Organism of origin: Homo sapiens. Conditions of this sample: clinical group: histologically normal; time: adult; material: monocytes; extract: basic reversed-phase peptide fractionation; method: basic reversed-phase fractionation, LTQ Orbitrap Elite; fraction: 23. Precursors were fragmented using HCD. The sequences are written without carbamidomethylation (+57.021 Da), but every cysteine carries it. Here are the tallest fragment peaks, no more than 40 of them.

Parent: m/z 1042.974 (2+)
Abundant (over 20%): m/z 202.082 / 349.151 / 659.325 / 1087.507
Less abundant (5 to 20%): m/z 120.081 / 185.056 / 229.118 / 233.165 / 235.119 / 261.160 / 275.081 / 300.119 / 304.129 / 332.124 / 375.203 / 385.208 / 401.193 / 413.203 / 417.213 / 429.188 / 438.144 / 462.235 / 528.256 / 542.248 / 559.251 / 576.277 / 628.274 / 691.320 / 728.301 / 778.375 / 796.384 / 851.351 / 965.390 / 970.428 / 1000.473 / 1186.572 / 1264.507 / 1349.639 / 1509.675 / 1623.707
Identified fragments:
mz,ion
120.081,F immonium
185.056,b2-NH3
202.082,b2
229.118,y2-H2O
233.165,internal FL-CO
235.119,internal HP
261.160,internal FL
275.081,internal NC
300.119,internal PSD
332.124,b3-NH3
349.151,b3
375.203,internal NFL
413.203,internal PSDI
429.188,internal SGFH
438.144,internal NCY
462.235,b4
542.248,internal PSDIE
559.251,b5-NH3
576.277,b5
659.325,y6
778.375,y7-H2O
796.384,y7
1000.473,y9
1087.507,y10
1186.572,y11
1349.639,y12
1509.675,y13
1623.707,y14
Proposed peptide: SNFLNCYVSGFHPSDIEV
ID confidence: 0.99
Elemental formula: C93H133N23O30S | Backbone bonds with an ion: 10 of 17 | Protein match: Beta-2-microglobulin (B2M, P61769) | Residues: 40-57 | Order taken from the database: S1-N2, G10-F11, P13-V18